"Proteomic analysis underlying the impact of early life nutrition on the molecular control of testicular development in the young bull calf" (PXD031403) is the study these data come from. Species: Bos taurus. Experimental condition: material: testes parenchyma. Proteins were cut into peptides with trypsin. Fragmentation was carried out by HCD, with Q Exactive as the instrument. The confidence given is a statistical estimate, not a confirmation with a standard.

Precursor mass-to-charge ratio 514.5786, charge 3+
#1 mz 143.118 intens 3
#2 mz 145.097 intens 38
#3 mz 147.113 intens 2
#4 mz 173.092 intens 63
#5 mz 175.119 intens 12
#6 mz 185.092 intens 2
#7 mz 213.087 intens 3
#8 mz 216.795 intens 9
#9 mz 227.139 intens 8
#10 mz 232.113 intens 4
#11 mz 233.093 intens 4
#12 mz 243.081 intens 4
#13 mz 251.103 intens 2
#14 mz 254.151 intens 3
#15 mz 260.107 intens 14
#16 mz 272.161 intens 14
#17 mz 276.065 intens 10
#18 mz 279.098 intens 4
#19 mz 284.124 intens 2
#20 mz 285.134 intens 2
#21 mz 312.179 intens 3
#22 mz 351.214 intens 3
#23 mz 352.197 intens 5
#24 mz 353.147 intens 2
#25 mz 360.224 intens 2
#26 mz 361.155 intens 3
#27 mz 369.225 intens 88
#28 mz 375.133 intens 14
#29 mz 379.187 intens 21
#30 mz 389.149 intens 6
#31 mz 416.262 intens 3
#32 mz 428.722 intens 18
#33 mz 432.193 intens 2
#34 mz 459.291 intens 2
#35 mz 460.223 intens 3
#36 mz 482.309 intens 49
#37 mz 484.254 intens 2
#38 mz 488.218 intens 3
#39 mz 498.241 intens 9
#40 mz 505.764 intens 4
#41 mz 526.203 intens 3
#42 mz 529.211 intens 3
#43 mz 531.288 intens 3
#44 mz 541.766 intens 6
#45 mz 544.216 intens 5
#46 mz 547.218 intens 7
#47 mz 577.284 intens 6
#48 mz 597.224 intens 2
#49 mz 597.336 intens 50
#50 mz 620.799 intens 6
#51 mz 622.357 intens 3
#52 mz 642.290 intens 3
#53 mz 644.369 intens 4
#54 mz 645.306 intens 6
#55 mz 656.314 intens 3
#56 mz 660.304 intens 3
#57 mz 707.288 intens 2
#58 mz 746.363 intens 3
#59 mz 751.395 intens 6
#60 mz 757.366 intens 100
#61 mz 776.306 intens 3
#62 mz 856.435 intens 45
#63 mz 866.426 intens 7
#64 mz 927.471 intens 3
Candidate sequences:
* ETASADEGHLDGLAR 0.90
PTMs: none; Molecular formula: C62H100N20O26; Mass error: +1.4 ppm; Intensity explained: 7%; Bonds covered: 9 of 14; Source protein: RING-type E3 ubiquitin transferase (PJA1, Q0V7P2); Residues: 237-251; Taxon: Bos taurus; Neutral mass: 1540.714 Da; Order taken from the database: E1-T2, E7-H9, G12-A14
Peak assignments:
175.12	y1
577.28	y11++
541.77	y10++
620.80	y12++
644.37	y6
531.29	y5
656.31	y13++
416.26	y4
213.09	b2-H2O
284.12	b3-H2O
484.25	y9++
Another precursor seems to contribute: TAVC(cam)DIPPR [z=2] - b2 173.09, b3 272.16, y3 369.23, b4 432.19, y4 482.31, b5 547.22, y5 597.34, b6 660.30, y6 757.37, y7 856.44, y8 927.47